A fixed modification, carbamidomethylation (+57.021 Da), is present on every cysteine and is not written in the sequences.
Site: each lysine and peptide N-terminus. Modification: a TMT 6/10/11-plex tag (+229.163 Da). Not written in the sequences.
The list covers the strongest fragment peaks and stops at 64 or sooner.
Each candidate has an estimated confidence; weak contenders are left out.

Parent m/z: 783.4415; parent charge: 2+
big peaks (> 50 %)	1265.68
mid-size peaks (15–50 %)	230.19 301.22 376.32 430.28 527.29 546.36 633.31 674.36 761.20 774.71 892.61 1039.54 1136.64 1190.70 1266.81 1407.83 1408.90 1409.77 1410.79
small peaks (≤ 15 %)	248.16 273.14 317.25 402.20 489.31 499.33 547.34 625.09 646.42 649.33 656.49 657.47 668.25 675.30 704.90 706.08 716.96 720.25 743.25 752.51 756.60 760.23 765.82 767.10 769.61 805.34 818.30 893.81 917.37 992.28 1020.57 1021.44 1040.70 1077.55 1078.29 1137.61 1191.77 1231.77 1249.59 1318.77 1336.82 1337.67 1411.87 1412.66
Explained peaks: 1265.68 (y9); 1266.81 (y9 13C); 774.71 (parent-H2O^2+); 301.22 (b1); 892.61 (y6); 376.32 (y1); 546.36 (y3); 633.31 (y9^2+); 674.36 (b4 or y4); 1039.54 (y7); 527.29 (b3); 1190.70 (b9); 273.14 (a1); 1020.57 (b7); 805.34 (y5); 499.33 (a3); 1040.70 (y7 13C); 489.31 (y2); 646.42 (a4); 1191.77 (b9 13C); 1021.44 (b7 13C); 1077.55 (b8); 547.34 (y3 13C)
Best hit: APEFSMQGLK
Match confidence: firm, 99%
Modified residues: only the fixed ones
Calculated monoisotopic mass: 1564.8689 Da
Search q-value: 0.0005
Source protein: Epithelial cell adhesion molecule (EPCAM, P16422)
Species: Homo sapiens

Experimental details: Organism(s): Homo sapiens. Recorded for this sample: material: cells (streptavidin-enriched proximity-labeled proteins); genotype: doxycycline-inducible AT1R-APEX overexpression; extract: biotin-streptavidin enrichment; method: TMT multiplexed labeling, Orbitrap. Peptides were produced with trypsin as the protease. Spectra were acquired by CID fragmentation. Fragment tolerance: 0.5 m/z.